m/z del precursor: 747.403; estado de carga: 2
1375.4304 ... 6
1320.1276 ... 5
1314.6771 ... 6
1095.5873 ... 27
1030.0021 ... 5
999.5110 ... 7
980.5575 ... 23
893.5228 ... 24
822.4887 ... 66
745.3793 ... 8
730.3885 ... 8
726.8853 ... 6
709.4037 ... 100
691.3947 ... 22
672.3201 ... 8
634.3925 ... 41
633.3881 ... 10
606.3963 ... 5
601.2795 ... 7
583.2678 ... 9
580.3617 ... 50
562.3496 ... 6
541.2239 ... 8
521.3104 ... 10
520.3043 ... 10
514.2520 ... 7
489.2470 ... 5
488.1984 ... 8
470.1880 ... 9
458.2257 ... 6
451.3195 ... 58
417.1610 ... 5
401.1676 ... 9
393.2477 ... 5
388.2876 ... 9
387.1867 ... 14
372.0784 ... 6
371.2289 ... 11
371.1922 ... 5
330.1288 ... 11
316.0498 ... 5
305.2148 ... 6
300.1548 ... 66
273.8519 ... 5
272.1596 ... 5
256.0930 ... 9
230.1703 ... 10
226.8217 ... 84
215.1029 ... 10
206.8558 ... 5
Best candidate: LADVDSAIEEK(+304.21)
Est. probability: 99%
PTMs: a TMTpro tag on K11
Elemental formula: C58[13C]7H109N13[15N]2O24
Theoretical neutral mass: 1492.7945 Da
Matched intensity: 63%
Backbone bonds with an ion: 8 of 10
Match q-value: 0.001
Source protein: Elongation factor G 2 (fusA2, Q6MP77)
Protein positions: 221-231
Species: Bdellovibrio bacteriovorus
Order not shown by the fragments: L1-D3
Matched peaks: 451.32 -> y1+; 580.36 -> y2+; 709.40 -> y3+; 822.49 -> y4+; 893.52 -> y5+; 980.56 -> y6+; 1095.59 -> y7+; 300.15 -> b3+; 514.25 -> b5+; 601.28 -> b6+; 672.32 -> b7+; 562.35 -> y2-H2O+; 691.39 -> y3-H2O+; 583.27 -> b6-H2O+; 272.16 -> a3+; 215.10 -> int. DV; 330.13 -> int. DVD; 387.19 -> int. DSAI; 401.17 -> int. ADVD; 417.16 -> int. DVDS; 305.21 -> tag ion

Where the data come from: For digestion, trypsin was used. Which instrument? Orbitrap Fusion Lumos.